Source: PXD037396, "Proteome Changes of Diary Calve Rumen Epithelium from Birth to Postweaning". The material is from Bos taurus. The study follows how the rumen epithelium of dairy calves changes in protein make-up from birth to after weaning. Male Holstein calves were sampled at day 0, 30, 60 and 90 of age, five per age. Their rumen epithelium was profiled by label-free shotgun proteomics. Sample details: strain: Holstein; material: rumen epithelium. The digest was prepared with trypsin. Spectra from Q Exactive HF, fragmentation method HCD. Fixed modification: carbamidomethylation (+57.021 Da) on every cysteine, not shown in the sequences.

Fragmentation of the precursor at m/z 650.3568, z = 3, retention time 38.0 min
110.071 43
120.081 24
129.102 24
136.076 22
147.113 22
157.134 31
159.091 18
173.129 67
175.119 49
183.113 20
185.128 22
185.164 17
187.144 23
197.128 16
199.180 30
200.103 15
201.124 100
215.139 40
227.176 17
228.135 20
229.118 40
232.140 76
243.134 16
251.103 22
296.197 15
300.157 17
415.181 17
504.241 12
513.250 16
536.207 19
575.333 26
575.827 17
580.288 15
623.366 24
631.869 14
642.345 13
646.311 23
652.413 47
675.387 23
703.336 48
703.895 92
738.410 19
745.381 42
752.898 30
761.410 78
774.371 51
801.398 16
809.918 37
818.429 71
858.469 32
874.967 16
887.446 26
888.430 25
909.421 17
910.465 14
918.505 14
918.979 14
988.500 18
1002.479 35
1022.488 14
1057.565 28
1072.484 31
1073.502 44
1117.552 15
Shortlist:
1) LSLNN[Deamidated]GSITHLVVRPDGR (prob. 99%)
Modifications: deamidation on N5; Molecular formula: C83H141N27O27; Monoisotopic mass: 1948.0490 Da; Matched intensity: 45%; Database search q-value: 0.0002; Organism: Bos taurus; Observed mass: 1948.049 Da
Peaks accounted for:
- y1, 175.119
- y2, 232.140
- y10 2+, 575.333
- y11 2+, 631.869
- y13 2+, 703.895
- y14 2+, 761.410
- y15 2+, 818.429
- y16 2+, 874.967
- b2, 201.124
- y11-NH3 2+, 623.366
- y14-NH3 2+, 752.898
- y15-NH3 2+, 809.918
- b2-H2O, 183.113
- b3-H2O, 296.197
- a2, 173.129
- IT-CO internal, 187.144
- IT-H2O internal, 197.128
- IT internal, 215.139
- LN internal, 228.135
- immonium H, 110.071